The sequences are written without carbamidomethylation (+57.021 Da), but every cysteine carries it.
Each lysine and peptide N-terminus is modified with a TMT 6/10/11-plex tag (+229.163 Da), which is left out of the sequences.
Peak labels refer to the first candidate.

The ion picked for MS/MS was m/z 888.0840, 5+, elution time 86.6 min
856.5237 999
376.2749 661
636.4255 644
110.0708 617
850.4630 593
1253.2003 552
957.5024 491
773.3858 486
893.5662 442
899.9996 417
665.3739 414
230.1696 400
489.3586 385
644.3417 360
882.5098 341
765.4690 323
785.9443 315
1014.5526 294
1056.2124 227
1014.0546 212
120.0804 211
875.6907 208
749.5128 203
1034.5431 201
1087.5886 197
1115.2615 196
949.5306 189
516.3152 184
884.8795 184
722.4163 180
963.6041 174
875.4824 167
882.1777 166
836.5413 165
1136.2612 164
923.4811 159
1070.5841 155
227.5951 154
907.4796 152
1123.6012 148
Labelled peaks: 110.0708 -> imm(H), 120.0804 -> imm(F), 230.1696 -> cleaved tag, 376.2749 -> y1, 489.3586 -> y2, 636.4255 -> y3, 644.3417 -> b4, 749.5128 -> y4, 773.3858 -> b5, 836.5413 -> y5, 893.5662 -> y6, 957.5024 -> b7, 1070.5841 -> b8, 1087.5886 -> y15-H2O(2+), 1136.2612 -> b24(3+)
Match: DLADELALVDVM(ox)EDKLKGEMMDLQHGSLFLK
Est. probability: 35%
Could also be: DLADELALVDVMEDKLKGEMM(ox)DLQHGSLFLK [30%]; DLADELALVDVMEDKLKGEM(ox)MDLQHGSLFLK [25%]
Too few site-determining ions to place the modification firmly.
Protein's organism: Mus musculus
Neutral mass: 4435.384 Da

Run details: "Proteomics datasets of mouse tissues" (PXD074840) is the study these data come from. The sample derives from Mus musculus. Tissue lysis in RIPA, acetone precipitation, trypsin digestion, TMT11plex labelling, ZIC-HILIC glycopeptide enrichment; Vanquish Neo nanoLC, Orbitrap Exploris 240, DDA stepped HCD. Experimental condition: strain: C57BL/6N; sex: male and female mixed in TMT set. Digested with trypsin. Tandem mass spectra were obtained on Orbitrap Exploris 240 by means of HCD fragmentation.